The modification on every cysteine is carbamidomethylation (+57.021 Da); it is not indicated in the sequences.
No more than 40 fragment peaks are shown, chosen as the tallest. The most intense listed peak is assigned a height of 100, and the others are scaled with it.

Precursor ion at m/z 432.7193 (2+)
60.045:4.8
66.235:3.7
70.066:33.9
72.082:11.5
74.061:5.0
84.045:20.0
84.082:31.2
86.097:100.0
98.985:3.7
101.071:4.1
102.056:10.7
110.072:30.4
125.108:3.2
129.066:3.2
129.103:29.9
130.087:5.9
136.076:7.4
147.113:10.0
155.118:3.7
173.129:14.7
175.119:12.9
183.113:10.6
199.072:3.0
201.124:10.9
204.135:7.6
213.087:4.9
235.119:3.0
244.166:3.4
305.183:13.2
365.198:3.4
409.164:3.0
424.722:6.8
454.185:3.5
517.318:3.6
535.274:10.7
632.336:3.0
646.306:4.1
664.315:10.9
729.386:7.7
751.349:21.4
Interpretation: LSETETGK (confident)
Mods: none; Chemical formula: C35H61N9O16; Calculated mass: 863.4236 Da; Explained intensity: 66%; Cleavages seen: 6 of 7; Protein: D-aminoacyl-tRNA deacylase 2 (Dtd2, Q8BHA3); Location: 69-76; Organism: Mus musculus; Neutral mass: 863.424 Da
Assigned peaks:
147.113: y1
204.135: y2
305.183: y3
535.274: y5
664.315: y6
751.349: y7
201.124: b2
129.103: y1-H2O
130.087: y1-NH3
646.306: y6-H2O
183.113: b2-H2O
173.129: a2
60.045: imm(S)
74.061: imm(T)
84.045: imm(E-H2O)
84.082: imm(K-NH3)
86.097: imm(L/I)
102.056: imm(E)

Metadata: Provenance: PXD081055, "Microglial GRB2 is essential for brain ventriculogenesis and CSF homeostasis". Species sampled: Mus musculus. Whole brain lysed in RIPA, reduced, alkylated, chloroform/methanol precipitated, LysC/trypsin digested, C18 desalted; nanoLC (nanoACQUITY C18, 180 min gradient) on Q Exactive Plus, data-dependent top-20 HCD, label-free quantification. The sample: material: whole brain; genotype: wild type (Grb2 fl/fl control). Digestion of the proteins employed trypsin. The measurements used Q Exactive Plus as the mass spectrometer and HCD for fragmentation.